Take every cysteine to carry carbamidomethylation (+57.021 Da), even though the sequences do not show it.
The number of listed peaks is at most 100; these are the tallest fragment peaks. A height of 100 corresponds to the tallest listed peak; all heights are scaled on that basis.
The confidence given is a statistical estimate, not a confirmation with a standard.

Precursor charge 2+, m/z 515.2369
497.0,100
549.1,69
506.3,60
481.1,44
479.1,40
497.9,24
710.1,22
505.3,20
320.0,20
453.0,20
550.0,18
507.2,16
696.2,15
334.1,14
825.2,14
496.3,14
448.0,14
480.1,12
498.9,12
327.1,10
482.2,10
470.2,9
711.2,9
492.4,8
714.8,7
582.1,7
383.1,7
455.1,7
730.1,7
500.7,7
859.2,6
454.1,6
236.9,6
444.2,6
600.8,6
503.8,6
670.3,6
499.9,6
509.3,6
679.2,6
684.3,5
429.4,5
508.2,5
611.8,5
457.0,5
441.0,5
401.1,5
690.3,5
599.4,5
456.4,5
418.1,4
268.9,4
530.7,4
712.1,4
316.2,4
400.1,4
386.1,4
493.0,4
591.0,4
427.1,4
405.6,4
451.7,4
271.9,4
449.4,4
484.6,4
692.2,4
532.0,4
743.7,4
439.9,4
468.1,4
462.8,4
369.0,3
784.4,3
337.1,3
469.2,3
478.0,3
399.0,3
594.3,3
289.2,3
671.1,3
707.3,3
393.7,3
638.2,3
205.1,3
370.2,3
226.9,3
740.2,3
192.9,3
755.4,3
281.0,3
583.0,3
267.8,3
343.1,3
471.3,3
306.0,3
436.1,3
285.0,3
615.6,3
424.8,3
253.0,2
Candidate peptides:
  GIYFTQDW (almost certain)
Calculated mass: 1028.4603 Da; Mass error: -1.1 ppm; Share of listed intensity explained: 37%; Bond coverage: 6 of 7; Precursor neutral mass: 1028.459 Da; Order not shown by the fragments: G1-I2
Ion assignments:
y2 320.0
y3 448.0
y4 549.1
y5 696.2
y6 859.2
b3 334.1
b4 481.1
b5 582.1
b6 710.1
b7 825.2
y4-NH3 532.0
y5-NH3 679.2
b6-H2O 692.2
a3 306.0
precursor-H2O++ 506.3
b4 isotope 482.2
y4 isotope 550.0
b5 isotope 583.0
b6 isotope 711.2

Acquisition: Sample source (organism): Ceratopteris richardii. Sample details: run type: fraction series; material: frond extract; extract: native extract, size exclusion chromatography. Peptides were generated by digestion with trypsin. The instrument was Orbitrap Fusion. Fragments were measured at unit resolution, so match them within 0.5 m/z.